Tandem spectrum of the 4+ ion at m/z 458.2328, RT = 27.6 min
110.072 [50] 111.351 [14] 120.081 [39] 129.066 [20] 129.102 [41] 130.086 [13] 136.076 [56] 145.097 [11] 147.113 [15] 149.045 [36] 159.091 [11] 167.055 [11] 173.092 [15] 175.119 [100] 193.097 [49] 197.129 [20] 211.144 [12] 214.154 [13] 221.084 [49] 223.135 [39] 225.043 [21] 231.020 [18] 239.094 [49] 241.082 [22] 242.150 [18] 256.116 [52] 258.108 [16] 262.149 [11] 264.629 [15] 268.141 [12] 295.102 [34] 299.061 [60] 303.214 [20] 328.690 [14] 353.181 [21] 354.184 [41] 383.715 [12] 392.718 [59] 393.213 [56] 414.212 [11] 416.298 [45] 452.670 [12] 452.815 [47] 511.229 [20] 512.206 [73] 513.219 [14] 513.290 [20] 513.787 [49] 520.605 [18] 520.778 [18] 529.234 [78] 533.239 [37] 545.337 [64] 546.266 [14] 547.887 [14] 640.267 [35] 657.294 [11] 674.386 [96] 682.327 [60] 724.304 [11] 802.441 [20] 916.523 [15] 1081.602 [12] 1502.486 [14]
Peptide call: QREDQEQLQEEIKR at M+1
Reliability: very likely
Chemical formula: C74H125N25O29
Source protein: A-kinase anchor protein 9 (AKAP9, Q99996)
Position in protein: 1619-1632
Organism: Homo sapiens
Measured neutral mass: 1828.902 Da (M+1 peak)
Annotation: 175.119 -> y1+; 303.214 -> y2+; 416.298 -> y3+; 545.337 -> y4+; 674.386 -> y5+; 802.441 -> y6+; 414.212 -> b3+; 529.234 -> b4+; 657.294 -> b5+; 328.690 -> y5-H2O++; 392.718 -> y6-H2O++; 393.213 -> y6-NH3++; 513.290 -> y8-H2O++; 513.787 -> y8-NH3++; 268.141 -> b2-NH3+; 511.229 -> b4-H2O+; 512.206 -> b4-NH3+; 256.116 -> b4-H2O++; 640.267 -> b5-NH3+; 214.154 -> int(QL-CO); 242.150 -> int(QL); 258.108 -> int(QE)

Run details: Origin (species): Homo sapiens. The protein sample was treated with trypsin for digestion. Fragmentation was done with HCD.